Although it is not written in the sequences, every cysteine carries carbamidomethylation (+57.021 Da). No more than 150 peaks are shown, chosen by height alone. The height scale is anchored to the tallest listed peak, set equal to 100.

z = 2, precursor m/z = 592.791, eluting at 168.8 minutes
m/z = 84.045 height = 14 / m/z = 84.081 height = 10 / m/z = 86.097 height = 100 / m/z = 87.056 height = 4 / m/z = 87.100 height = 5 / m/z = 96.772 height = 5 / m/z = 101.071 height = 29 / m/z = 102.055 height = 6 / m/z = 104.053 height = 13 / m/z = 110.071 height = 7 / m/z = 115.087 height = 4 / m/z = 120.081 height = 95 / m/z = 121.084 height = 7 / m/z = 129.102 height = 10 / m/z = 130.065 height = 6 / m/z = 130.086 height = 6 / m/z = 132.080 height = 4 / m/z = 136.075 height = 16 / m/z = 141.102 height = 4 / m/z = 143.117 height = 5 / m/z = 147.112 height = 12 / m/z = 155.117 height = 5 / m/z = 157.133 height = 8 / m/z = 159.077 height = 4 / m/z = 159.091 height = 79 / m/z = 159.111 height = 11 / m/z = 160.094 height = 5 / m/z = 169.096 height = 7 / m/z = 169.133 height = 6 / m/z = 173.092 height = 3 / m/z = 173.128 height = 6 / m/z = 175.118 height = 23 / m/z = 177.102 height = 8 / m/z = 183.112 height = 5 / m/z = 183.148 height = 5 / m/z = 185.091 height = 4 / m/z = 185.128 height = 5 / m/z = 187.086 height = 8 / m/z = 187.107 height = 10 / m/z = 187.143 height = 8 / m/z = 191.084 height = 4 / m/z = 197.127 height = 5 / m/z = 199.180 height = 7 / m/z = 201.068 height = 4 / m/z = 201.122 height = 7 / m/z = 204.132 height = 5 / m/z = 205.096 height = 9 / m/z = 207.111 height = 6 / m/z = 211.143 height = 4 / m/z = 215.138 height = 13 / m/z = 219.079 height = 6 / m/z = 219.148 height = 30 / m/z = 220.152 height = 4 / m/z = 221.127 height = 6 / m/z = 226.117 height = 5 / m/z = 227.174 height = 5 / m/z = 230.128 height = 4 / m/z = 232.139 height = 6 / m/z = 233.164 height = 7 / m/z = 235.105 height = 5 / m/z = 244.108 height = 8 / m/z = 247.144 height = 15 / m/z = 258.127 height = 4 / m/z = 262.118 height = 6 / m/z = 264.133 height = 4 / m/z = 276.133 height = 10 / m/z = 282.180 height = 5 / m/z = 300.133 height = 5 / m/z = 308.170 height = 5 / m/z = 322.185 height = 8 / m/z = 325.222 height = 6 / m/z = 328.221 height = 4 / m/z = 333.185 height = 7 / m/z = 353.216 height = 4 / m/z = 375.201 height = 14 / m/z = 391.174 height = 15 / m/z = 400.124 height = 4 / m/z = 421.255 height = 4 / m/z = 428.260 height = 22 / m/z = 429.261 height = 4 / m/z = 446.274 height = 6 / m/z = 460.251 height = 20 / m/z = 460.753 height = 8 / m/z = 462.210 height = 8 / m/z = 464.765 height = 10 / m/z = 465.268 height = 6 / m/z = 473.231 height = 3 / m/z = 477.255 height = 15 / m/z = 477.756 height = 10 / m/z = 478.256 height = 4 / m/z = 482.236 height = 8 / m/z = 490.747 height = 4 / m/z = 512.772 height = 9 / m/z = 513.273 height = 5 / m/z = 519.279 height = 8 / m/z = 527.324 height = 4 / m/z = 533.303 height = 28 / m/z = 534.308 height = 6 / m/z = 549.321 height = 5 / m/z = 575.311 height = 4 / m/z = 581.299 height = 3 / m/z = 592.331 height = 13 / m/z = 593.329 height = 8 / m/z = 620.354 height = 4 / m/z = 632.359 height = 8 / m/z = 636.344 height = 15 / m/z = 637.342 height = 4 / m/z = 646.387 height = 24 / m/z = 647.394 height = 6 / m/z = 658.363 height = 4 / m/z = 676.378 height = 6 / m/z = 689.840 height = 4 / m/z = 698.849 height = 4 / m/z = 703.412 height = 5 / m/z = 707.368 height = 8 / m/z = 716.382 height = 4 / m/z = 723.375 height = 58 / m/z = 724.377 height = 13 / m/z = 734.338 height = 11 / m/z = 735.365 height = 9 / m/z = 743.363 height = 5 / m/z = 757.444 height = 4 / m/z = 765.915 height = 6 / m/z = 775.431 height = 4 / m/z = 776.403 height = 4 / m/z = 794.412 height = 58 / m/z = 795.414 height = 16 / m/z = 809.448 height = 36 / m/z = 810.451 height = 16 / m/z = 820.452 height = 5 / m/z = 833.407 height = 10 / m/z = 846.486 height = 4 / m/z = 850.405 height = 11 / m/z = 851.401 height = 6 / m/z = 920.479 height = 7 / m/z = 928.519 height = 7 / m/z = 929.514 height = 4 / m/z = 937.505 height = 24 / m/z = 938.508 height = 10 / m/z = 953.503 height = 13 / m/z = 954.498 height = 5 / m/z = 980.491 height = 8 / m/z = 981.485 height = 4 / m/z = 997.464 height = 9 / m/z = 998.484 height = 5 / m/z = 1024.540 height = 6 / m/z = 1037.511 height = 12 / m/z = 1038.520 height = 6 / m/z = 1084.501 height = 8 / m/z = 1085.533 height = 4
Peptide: FGWASSQVFR
Match confidence: very likely, 90%
Next best: -
Mods: none | Elemental formula: C56H77N15O14 | Intensity explained: 34% | Bond coverage: 8 of 9 | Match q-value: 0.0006 | Measured neutral mass: 1183.567 Da | Order not fixed by the main ion series: S6-Q7
Assignments: 84.045 -> imm(Q-NH3), 101.071 -> imm(Q), 120.081 -> imm(F), 121.084 -> imm(F) iso1, 159.091 -> imm(W), 160.094 -> imm(W) iso1, 175.118 -> y1, 177.102 -> a2, 187.086 -> b2-H2O, 205.096 -> b2, 322.185 -> y2, 375.201 -> QVF internal, 391.174 -> b3, 421.255 -> y3, 462.210 -> b4, 482.236 -> y8-NH3^2, 490.747 -> y8^2, 636.344 -> y5, 637.342 -> y5 iso1, 723.375 -> y6, 724.377 -> y6 iso1, 776.403 -> y7-H2O, 794.412 -> y7, 795.414 -> y7 iso1, 980.491 -> y8, 1037.511 -> y9, 1038.520 -> y9 iso1

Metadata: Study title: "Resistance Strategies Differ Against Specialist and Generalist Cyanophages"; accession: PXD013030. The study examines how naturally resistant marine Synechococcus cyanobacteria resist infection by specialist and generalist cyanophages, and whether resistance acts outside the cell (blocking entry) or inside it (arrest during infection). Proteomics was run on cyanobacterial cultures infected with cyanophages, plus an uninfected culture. The peptides come from proteins digested with trypsin. Fragment spectra were generated by HCD and measured on Q Exactive.